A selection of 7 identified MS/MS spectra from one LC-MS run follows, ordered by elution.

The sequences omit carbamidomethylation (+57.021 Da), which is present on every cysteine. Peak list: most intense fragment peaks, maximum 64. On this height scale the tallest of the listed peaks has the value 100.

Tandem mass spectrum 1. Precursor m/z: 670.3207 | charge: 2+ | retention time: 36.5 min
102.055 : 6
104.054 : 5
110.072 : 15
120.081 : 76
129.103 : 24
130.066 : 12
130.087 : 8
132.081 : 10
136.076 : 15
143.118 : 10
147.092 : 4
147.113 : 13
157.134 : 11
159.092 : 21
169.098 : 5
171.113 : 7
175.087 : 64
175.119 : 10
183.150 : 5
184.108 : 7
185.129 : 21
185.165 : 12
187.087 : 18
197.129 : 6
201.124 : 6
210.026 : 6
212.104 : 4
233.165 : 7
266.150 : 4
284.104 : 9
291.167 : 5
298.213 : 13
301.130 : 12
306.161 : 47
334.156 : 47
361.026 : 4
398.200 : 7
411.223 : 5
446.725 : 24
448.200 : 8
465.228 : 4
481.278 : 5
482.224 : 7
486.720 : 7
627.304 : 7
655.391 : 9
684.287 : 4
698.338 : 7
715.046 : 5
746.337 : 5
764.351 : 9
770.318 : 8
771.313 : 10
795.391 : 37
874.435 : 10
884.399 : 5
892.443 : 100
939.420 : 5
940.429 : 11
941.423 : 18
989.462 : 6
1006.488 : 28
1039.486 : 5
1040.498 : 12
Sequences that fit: {"FWNPPASETYK": "99%"}
Chemical formula: C64H86N14O18
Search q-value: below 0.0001
Measured neutral mass: 1338.627 Da
Ion assignments:
102.055 : 6 [imm. E]
104.054 : 5 [?]
110.072 : 15 [?]
120.081 : 76 [imm. F]
129.103 : 24 [y1-H2O]
130.066 : 12 [?]
130.087 : 8 [y1-NH3]
132.081 : 10 [?]
136.076 : 15 [imm. Y]
143.118 : 10 [?]
147.092 : 4 [?]
147.113 : 13 [y1]
157.134 : 11 [?]
159.092 : 21 [imm. W]
169.098 : 5 [internal PA]
171.113 : 7 [?]
175.087 : 64 [?]
175.119 : 10 [?]
183.150 : 5 [?]
184.108 : 7 [internal NP-CO]
185.129 : 21 [?]
185.165 : 12 [?]
187.087 : 18 [?]
197.129 : 6 [?]
201.124 : 6 [?]
210.026 : 6 [?]
212.104 : 4 [internal NP]
233.165 : 7 [?]
266.150 : 4 [internal PPA]
284.104 : 9 [?]
291.167 : 5 [?]
298.213 : 13 [?]
301.130 : 12 [internal WN]
306.161 : 47 [a2]
334.156 : 47 [b2]
361.026 : 4 [?]
398.200 : 7 [y7++]
411.223 : 5 [y3]
446.725 : 24 [y8++]
448.200 : 8 [b3]
465.228 : 4 [?]
481.278 : 5 [?]
482.224 : 7 [internal PPASE]
486.720 : 7 [?]
627.304 : 7 [y5]
655.391 : 9 [?]
684.287 : 4 [?]
698.338 : 7 [y6]
715.046 : 5 [?]
746.337 : 5 [?]
764.351 : 9 [?]
770.318 : 8 [?]
771.313 : 10 [?]
795.391 : 37 [y7]
874.435 : 10 [y8-H2O]
884.399 : 5 [?]
892.443 : 100 [y8]
939.420 : 5 [?]
940.429 : 11 [?]
941.423 : 18 [?]
989.462 : 6 [y9-NH3]
1006.488 : 28 [y9]
1039.486 : 5 [?]
1040.498 : 12 [?]

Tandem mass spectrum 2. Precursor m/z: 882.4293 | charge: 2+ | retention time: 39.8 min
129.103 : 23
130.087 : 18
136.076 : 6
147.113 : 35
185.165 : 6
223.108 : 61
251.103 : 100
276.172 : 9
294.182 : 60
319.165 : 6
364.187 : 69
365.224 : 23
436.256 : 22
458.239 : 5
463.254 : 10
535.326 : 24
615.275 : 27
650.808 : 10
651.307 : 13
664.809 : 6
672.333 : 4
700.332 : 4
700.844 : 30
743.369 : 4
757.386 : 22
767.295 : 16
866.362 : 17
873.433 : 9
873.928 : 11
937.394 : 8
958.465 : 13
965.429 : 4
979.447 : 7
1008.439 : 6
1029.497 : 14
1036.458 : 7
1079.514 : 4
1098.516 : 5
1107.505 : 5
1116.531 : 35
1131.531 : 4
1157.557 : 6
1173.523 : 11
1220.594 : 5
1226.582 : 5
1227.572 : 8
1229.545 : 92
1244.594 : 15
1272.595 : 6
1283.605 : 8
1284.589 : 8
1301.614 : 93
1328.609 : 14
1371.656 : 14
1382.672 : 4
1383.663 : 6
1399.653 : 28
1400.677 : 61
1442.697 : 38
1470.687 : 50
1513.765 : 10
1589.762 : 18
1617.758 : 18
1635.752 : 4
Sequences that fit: {"SYFTRAWVSWDAFK": "90%"}
Chemical formula: C86H114N20O21
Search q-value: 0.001
Measured neutral mass: 1762.844 Da
Ion assignments:
129.103 : 23 [y1-H2O]
130.087 : 18 [y1-NH3]
136.076 : 6 [imm. Y]
147.113 : 35 [y1]
185.165 : 6 [?]
223.108 : 61 [a2]
251.103 : 100 [b2]
276.172 : 9 [y2-H2O]
294.182 : 60 [y2]
319.165 : 6 [?]
364.187 : 69 [?]
365.224 : 23 [y3]
436.256 : 22 [?]
458.239 : 5 [?]
463.254 : 10 [?]
535.326 : 24 [?]
615.275 : 27 [?]
650.808 : 10 [?]
651.307 : 13 [?]
664.809 : 6 [?]
672.333 : 4 [?]
700.332 : 4 [b11++]
700.844 : 30 [?]
743.369 : 4 [?]
757.386 : 22 [y12++]
767.295 : 16 [?]
866.362 : 17 [?]
873.433 : 9 [p-H2O++]
873.928 : 11 [p-NH3++]
937.394 : 8 [?]
958.465 : 13 [?]
965.429 : 4 [?]
979.447 : 7 [?]
1008.439 : 6 [?]
1029.497 : 14 [?]
1036.458 : 7 [?]
1079.514 : 4 [?]
1098.516 : 5 [?]
1107.505 : 5 [?]
1116.531 : 35 [?]
1131.531 : 4 [?]
1157.557 : 6 [?]
1173.523 : 11 [?]
1220.594 : 5 [?]
1226.582 : 5 [?]
1227.572 : 8 [?]
1229.545 : 92 [?]
1244.594 : 15 [?]
1272.595 : 6 [?]
1283.605 : 8 [?]
1284.589 : 8 [?]
1301.614 : 93 [?]
1328.609 : 14 [?]
1371.656 : 14 [a11]
1382.672 : 4 [?]
1383.663 : 6 [?]
1399.653 : 28 [b11]
1400.677 : 61 [?]
1442.697 : 38 [a12]
1470.687 : 50 [b12]
1513.765 : 10 [y12]
1589.762 : 18 [a13]
1617.758 : 18 [b13]
1635.752 : 4 [?]

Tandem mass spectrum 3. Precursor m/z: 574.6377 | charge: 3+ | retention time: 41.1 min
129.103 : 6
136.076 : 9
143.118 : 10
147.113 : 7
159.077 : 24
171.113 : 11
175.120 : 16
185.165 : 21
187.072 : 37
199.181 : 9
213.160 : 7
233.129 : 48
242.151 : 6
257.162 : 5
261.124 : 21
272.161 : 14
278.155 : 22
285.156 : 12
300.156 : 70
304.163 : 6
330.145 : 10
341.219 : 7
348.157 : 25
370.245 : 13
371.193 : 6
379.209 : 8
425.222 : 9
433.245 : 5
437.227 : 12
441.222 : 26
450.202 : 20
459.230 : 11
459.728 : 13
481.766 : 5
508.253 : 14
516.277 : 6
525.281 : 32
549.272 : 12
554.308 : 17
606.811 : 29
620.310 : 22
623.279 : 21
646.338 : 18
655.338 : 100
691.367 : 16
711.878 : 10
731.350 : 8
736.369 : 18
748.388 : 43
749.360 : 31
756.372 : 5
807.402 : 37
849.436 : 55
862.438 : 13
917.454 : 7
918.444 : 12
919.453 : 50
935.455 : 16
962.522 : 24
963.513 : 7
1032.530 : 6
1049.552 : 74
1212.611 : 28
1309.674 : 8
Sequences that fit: {"DAIIPYSLTGHIHER": "99%"}
Chemical formula: C77H120N22O23
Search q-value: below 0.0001
Measured neutral mass: 1720.891 Da
Ion assignments:
129.103 : 6 [?]
136.076 : 9 [imm. Y]
143.118 : 10 [?]
147.113 : 7 [?]
159.077 : 24 [a2]
171.113 : 11 [?]
175.120 : 16 [y1]
185.165 : 21 [?]
187.072 : 37 [b2]
199.181 : 9 [?]
213.160 : 7 [?]
233.129 : 48 [internal PY-CO]
242.151 : 6 [?]
257.162 : 5 [?]
261.124 : 21 [internal PY]
272.161 : 14 [a3]
278.155 : 22 [?]
285.156 : 12 [?]
300.156 : 70 [b3]
304.163 : 6 [y2]
330.145 : 10 [internal PYS-H2O]
341.219 : 7 [?]
348.157 : 25 [internal PYS]
370.245 : 13 [?]
371.193 : 6 [?]
379.209 : 8 [?]
425.222 : 9 [y7++]
433.245 : 5 [?]
437.227 : 12 [?]
441.222 : 26 [y3]
450.202 : 20 [?]
459.230 : 11 [?]
459.728 : 13 [?]
481.766 : 5 [y8++]
508.253 : 14 [?]
516.277 : 6 [y9-H2O++]
525.281 : 32 [y9++]
549.272 : 12 [?]
554.308 : 17 [y4]
606.811 : 29 [y10++]
620.310 : 22 [?]
623.279 : 21 [?]
646.338 : 18 [y11-H2O++]
655.338 : 100 [y11++]
691.367 : 16 [y5]
711.878 : 10 [y12++]
731.350 : 8 [?]
736.369 : 18 [?]
748.388 : 43 [y6]
749.360 : 31 [?]
756.372 : 5 [?]
807.402 : 37 [?]
849.436 : 55 [y7]
862.438 : 13 [?]
917.454 : 7 [?]
918.444 : 12 [?]
919.453 : 50 [?]
935.455 : 16 [?]
962.522 : 24 [y8]
963.513 : 7 [?]
1032.530 : 6 [y9-NH3]
1049.552 : 74 [y9]
1212.611 : 28 [y10]
1309.674 : 8 [y11]

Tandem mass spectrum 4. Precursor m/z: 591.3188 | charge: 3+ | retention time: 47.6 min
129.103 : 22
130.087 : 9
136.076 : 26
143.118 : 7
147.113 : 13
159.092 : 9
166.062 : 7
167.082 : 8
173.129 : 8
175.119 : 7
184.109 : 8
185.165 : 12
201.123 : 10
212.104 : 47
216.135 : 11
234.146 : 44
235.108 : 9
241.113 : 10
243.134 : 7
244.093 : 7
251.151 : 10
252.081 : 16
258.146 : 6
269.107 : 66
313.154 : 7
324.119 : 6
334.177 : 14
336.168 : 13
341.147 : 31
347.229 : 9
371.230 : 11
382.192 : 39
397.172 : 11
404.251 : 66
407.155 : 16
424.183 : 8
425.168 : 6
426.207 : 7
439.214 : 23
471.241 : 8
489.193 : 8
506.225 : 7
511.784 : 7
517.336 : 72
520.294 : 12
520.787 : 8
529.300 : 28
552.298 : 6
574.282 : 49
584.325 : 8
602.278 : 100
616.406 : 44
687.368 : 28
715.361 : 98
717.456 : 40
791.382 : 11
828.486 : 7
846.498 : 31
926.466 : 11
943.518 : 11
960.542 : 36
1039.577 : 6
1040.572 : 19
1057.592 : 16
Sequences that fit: {"MHIGYIPNETVIGLSK": "99%"}
Chemical formula: C80H130N20O23S
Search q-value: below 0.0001
Measured neutral mass: 1770.935 Da
Ion assignments:
129.103 : 22 [y1-H2O]
130.087 : 9 [y1-NH3]
136.076 : 26 [imm. Y]
143.118 : 7 [?]
147.113 : 13 [y1]
159.092 : 9 [?]
166.062 : 7 [?]
167.082 : 8 [?]
173.129 : 8 [internal TV-CO]
175.119 : 7 [?]
184.109 : 8 [internal PN-CO]
185.165 : 12 [?]
201.123 : 10 [internal TV]
212.104 : 47 [internal PN]
216.135 : 11 [y2-H2O]
234.146 : 44 [y2]
235.108 : 9 [?]
241.113 : 10 [a2]
243.134 : 7 [?]
244.093 : 7 [internal NE]
251.151 : 10 [internal HI]
252.081 : 16 [?]
258.146 : 6 [internal GLS]
269.107 : 66 [b2]
313.154 : 7 [?]
324.119 : 6 [?]
334.177 : 14 [internal IGY]
336.168 : 13 [?]
341.147 : 31 [internal PNE]
347.229 : 9 [y3]
371.230 : 11 [internal TVIG]
382.192 : 39 [b3]
397.172 : 11 [?]
404.251 : 66 [y4]
407.155 : 16 [?]
424.183 : 8 [?]
425.168 : 6 [?]
426.207 : 7 [?]
439.214 : 23 [b4]
471.241 : 8 [?]
489.193 : 8 [?]
506.225 : 7 [?]
511.784 : 7 [?]
517.336 : 72 [y5]
520.294 : 12 [y10-H2O++]
520.787 : 8 [y10-NH3++]
529.300 : 28 [y10++]
552.298 : 6 [?]
574.282 : 49 [a5]
584.325 : 8 [?]
602.278 : 100 [b5]
616.406 : 44 [y6]
687.368 : 28 [y13-NH3++]
715.361 : 98 [b6]
717.456 : 40 [y7]
791.382 : 11 [?]
828.486 : 7 [y8-H2O]
846.498 : 31 [y8]
926.466 : 11 [b8]
943.518 : 11 [y9-NH3]
960.542 : 36 [y9]
1039.577 : 6 [y10-H2O]
1040.572 : 19 [y10-NH3]
1057.592 : 16 [y10]

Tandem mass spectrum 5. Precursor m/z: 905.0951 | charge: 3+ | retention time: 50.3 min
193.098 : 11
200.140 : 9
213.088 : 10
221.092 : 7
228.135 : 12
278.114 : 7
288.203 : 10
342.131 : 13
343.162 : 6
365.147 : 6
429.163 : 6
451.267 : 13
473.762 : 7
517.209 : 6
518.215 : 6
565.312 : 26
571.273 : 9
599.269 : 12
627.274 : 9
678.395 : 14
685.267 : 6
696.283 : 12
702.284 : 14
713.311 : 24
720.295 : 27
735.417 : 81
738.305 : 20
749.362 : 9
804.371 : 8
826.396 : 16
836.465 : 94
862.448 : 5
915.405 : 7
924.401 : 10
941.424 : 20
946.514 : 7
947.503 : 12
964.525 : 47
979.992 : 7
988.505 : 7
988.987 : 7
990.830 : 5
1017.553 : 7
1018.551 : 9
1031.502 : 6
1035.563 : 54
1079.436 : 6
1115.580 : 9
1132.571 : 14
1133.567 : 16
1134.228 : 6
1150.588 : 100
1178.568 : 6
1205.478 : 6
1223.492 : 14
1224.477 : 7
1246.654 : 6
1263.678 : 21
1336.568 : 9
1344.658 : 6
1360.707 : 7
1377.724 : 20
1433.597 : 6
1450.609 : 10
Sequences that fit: {"GYGSSTGQPDESGLNIDAQTGLNYLR": "99%"}
Chemical formula: C114H177N33O44
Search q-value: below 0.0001
Measured neutral mass: 2712.263 Da
Ion assignments:
193.098 : 11 [a2]
200.140 : 9 [internal LN-CO]
213.088 : 10 [internal PD]
221.092 : 7 [b2]
228.135 : 12 [internal LN]
278.114 : 7 [b3]
288.203 : 10 [y2]
342.131 : 13 [internal PDE]
343.162 : 6 [internal NID]
365.147 : 6 [b4]
429.163 : 6 [internal PDES]
451.267 : 13 [y3]
473.762 : 7 [y8-H2O++]
517.209 : 6 [?]
518.215 : 6 [?]
565.312 : 26 [y4]
571.273 : 9 [?]
599.269 : 12 [internal PDESGL]
627.274 : 9 [?]
678.395 : 14 [y5]
685.267 : 6 [?]
696.283 : 12 [?]
702.284 : 14 [?]
713.311 : 24 [?]
720.295 : 27 [b8-H2O]
735.417 : 81 [y6]
738.305 : 20 [b8]
749.362 : 9 [?]
804.371 : 8 [?]
826.396 : 16 [?]
836.465 : 94 [y7]
862.448 : 5 [?]
915.405 : 7 [?]
924.401 : 10 [?]
941.424 : 20 [?]
946.514 : 7 [y8-H2O]
947.503 : 12 [y8-NH3]
964.525 : 47 [y8]
979.992 : 7 [?]
988.505 : 7 [?]
988.987 : 7 [?]
990.830 : 5 [?]
1017.553 : 7 [y9-H2O]
1018.551 : 9 [?]
1031.502 : 6 [?]
1035.563 : 54 [y9]
1079.436 : 6 [b11]
1115.580 : 9 [?]
1132.571 : 14 [y10-H2O]
1133.567 : 16 [y10-NH3]
1134.228 : 6 [?]
1150.588 : 100 [y10]
1178.568 : 6 [?]
1205.478 : 6 [b13-H2O]
1223.492 : 14 [b13]
1224.477 : 7 [?]
1246.654 : 6 [y11-NH3]
1263.678 : 21 [y11]
1336.568 : 9 [b14]
1344.658 : 6 [?]
1360.707 : 7 [?]
1377.724 : 20 [y12]
1433.597 : 6 [b15-NH3]
1450.609 : 10 [b15]

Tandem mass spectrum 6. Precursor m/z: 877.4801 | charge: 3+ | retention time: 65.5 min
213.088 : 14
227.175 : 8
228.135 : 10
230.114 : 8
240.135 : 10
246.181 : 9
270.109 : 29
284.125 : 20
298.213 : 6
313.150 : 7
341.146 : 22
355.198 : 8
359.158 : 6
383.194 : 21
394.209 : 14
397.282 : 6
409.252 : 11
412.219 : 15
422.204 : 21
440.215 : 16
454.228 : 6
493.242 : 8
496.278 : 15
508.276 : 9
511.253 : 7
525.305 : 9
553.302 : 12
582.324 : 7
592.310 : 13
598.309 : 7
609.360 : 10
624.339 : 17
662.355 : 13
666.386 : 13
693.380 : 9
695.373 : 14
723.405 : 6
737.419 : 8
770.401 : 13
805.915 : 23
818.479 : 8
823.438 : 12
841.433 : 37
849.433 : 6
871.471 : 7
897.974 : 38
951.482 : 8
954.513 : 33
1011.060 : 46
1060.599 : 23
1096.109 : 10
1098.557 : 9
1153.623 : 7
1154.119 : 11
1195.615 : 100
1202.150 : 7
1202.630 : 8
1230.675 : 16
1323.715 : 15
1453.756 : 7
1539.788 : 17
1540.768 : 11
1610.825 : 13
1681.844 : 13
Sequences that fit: {"GLGPDAVLLLAASEKPFQQASQYVK": "99%"}
Chemical formula: C120H192N30O36
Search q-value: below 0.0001
Measured neutral mass: 2629.418 Da
Ion assignments:
213.088 : 14 [internal PD]
227.175 : 8 [internal LL]
228.135 : 10 [b3]
230.114 : 8 [internal AAS]
240.135 : 10 [?]
246.181 : 9 [y2]
270.109 : 29 [internal GPD]
284.125 : 20 [internal PDA]
298.213 : 6 [internal LLA]
313.150 : 7 [?]
341.146 : 22 [internal GPDA]
355.198 : 8 [internal EKP]
359.158 : 6 [internal AASE]
383.194 : 21 [internal LGPD]
394.209 : 14 [?]
397.282 : 6 [internal AVLL]
409.252 : 11 [y3]
412.219 : 15 [y7++]
422.204 : 21 [b5-H2O]
440.215 : 16 [b5]
454.228 : 6 [?]
493.242 : 8 [b6-H2O]
496.278 : 15 [internal PDAVL]
508.276 : 9 [?]
511.253 : 7 [b6]
525.305 : 9 [?]
553.302 : 12 [?]
582.324 : 7 [?]
592.310 : 13 [b7-H2O]
598.309 : 7 [y10++]
609.360 : 10 [internal PDAVLL]
624.339 : 17 [y5]
662.355 : 13 [y11++]
666.386 : 13 [?]
693.380 : 9 [?]
695.373 : 14 [y6]
723.405 : 6 [b8]
737.419 : 8 [?]
770.401 : 13 [y13++]
805.915 : 23 [y14++]
818.479 : 8 [b9-H2O]
823.438 : 12 [y7]
841.433 : 37 [y15++]
849.433 : 6 [?]
871.471 : 7 [p-H2O+++]
897.974 : 38 [y16++]
951.482 : 8 [y8]
954.513 : 33 [y17++]
1011.060 : 46 [y18++]
1060.599 : 23 [y19++]
1096.109 : 10 [y20++]
1098.557 : 9 [y9]
1153.623 : 7 [y21++]
1154.119 : 11 [y21++ 13C]
1195.615 : 100 [y10]
1202.150 : 7 [y22++]
1202.630 : 8 [?]
1230.675 : 16 [y23++]
1323.715 : 15 [y11]
1453.756 : 7 [?]
1539.788 : 17 [y13]
1540.768 : 11 [?]
1610.825 : 13 [y14]
1681.844 : 13 [y15]

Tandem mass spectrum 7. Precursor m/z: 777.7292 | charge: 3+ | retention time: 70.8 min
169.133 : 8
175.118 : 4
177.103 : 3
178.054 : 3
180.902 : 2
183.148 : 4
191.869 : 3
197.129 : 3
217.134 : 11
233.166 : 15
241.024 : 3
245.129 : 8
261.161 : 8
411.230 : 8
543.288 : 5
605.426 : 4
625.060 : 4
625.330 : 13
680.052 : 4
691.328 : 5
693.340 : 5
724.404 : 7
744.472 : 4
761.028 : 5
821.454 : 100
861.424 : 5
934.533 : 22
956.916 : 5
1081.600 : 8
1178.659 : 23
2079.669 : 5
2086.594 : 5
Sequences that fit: {"FLESDVFNSNPFLPVSYLSR": "90%"}
Chemical formula: C109H159N25O32
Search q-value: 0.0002
Measured neutral mass: 2330.166 Da
Ion assignments:
169.133 : 8 [internal PV-CO]
175.118 : 4 [y1]
177.103 : 3 [?]
178.054 : 3 [?]
180.902 : 2 [?]
183.148 : 4 [?]
191.869 : 3 [?]
197.129 : 3 [internal PV]
217.134 : 11 [?]
233.166 : 15 [a2]
241.024 : 3 [?]
245.129 : 8 [y2-NH3]
261.161 : 8 [b2]
411.230 : 8 [y7++]
543.288 : 5 [?]
605.426 : 4 [?]
625.060 : 4 [?]
625.330 : 13 [y5]
680.052 : 4 [?]
691.328 : 5 [b6]
693.340 : 5 [?]
724.404 : 7 [y6]
744.472 : 4 [?]
761.028 : 5 [?]
821.454 : 100 [y7]
861.424 : 5 [?]
934.533 : 22 [y8]
956.916 : 5 [?]
1081.600 : 8 [y9]
1178.659 : 23 [y10]
2079.669 : 5 [?]
2086.594 : 5 [?]

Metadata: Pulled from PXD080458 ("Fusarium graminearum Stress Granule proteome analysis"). Sampled organism(s): Fusarium graminearum. Experimental condition: extract: stress granule-enriched fraction. enzyme=trypsin. These spectra were measured on Q Exactive.